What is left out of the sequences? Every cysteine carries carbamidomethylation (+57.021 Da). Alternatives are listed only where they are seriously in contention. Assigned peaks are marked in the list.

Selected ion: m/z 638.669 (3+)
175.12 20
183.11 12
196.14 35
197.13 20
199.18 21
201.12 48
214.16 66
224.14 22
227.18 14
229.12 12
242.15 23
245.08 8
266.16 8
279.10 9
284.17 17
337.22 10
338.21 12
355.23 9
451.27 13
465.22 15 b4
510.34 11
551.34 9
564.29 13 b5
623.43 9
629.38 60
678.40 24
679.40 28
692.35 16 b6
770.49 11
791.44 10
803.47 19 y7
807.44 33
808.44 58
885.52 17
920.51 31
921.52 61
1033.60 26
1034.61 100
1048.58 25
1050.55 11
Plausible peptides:
1) HNNVVQYGQAPFDALLK (confidence 90%)
Elemental formula: C87H132N24O25
Cleavages seen: 4 of 16
Precursor neutral mass: 1912.985 Da
Order not fixed by the main ion series: H1-V4, Y7-A10, P11-K17
Likely also present: QILLEQVYIR (2+), giving y1 at 175.12 | b2 at 242.15 | b3 at 355.23 | y3 at 451.27 | y5 at 678.40 | y6 at 807.44 | y8 at 1033.60

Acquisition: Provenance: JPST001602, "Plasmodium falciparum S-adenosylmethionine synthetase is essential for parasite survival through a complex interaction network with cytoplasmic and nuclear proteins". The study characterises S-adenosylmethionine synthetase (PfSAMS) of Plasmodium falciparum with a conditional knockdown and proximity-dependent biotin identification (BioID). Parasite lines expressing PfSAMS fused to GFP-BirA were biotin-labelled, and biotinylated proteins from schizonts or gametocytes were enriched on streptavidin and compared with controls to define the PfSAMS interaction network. Sample conditions: organism: Plasmodium falciparum; strain: NF54; extract: streptavidin pull-down of biotinylated proteins; method: nanoLC-MS/MS Orbitrap Exploris 480 DDA positive mode. The proteins underwent trypsin digestion. The spectra were recorded with HCD fragmentation.